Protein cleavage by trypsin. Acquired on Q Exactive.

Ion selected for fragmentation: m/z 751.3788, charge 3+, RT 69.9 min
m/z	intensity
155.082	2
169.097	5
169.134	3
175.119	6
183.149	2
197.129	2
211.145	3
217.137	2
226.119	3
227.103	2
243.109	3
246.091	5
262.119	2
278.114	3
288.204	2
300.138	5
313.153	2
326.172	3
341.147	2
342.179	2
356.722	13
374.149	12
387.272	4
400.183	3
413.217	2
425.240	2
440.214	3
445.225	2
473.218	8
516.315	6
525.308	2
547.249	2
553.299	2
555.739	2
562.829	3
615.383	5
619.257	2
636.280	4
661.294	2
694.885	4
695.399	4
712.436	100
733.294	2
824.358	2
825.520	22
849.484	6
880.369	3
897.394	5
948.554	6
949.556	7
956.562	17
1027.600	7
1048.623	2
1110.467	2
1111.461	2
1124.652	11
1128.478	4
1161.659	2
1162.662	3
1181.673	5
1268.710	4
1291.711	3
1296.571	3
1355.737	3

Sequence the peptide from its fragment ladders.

For precursor m/z 751.3788 and charge 3+: neutral mass 2251.115 Da.

Reading from the C-terminal end, the y series starts at water plus a proton (19.018):
y1 175.119: +156.101 = R
y2 288.204: +113.085 = L/I
y3 387.272: +99.068 = V
y4 516.315: +129.043 = E
y5 615.383: +99.068 = V
y6 712.436: +97.053 = P
y7 825.520: +113.084 = L/I
y8 956.562: +131.042 = M
y9 1027.600: +71.038 = A
y10 1124.652: +97.052 = P
y11 1181.673: +57.021 = G
y12 1268.710: +87.037 = S
y13 1355.737: +87.027 = S
Spacing between the final y ion and MH+: 896.38 = unidentified residues

b ladder from the N-terminus, baseline proton = 1.007:
b2 246.091: +245.084 = possibly M + N (order not shown)
b3 374.149: +128.058 = Q
b4 473.218: +99.069 = V
b5 636.280: +163.062 = Y
b7 897.394: +261.114 = possibly F + N (order not shown)
b? 1128.478: +231.084 = possibly A + C(+57.02) (order not shown)
b? 1296.571: +168.093 = possibly A + P (order not shown)

What the steps support is <245.084>QVY<261.114>SSGPAMLPVEVLR; they leave the rest open. Each L may be isoleucine.

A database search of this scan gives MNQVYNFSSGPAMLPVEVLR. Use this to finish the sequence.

Gap 245.084 -> MN (245.083)
Gap 261.114 -> NF (261.111)
Total: 2251.113 Da calculated, 2251.115 Da from the precursor.

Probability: 0.99
Annotation: internal-GP (155.082); internal-PA (169.097); internal-PV-CO (169.134); y1 (175.119); internal-PV (197.129); internal-GPA (226.119); internal-NQ (243.109); b2 (246.091); internal-NF (262.119); internal-YN (278.114); y2 (288.204); internal-PAM (300.138); internal-SGPA (313.153); internal-PVE (326.172); internal-NQV (342.179); y6++ (356.722); b3 (374.149); y3 (387.272); internal-PAML (413.217); internal-PVEV (425.240); a4 (445.225); b4 (473.218); y4 (516.315); y10++ (562.829); y5 (615.383); b5-NH3 (619.257); b5 (636.280); y6 (712.436); b6-NH3 (733.294); y7 (825.520); b7-NH3 (880.369); b7 (897.394); y8 (956.562); y9 (1027.600); b10-H2O (1110.467); b10-NH3 (1111.461); y10 (1124.652); b10 (1128.478); y11 (1181.673); y12 (1268.710); b12 (1296.571); y13 (1355.737)
Probably mixed in: LPENVVFEAILTR [z=2] - b2 (211.145); b5 (553.299); y7 (849.484); y8 (948.554); y10 (1161.659)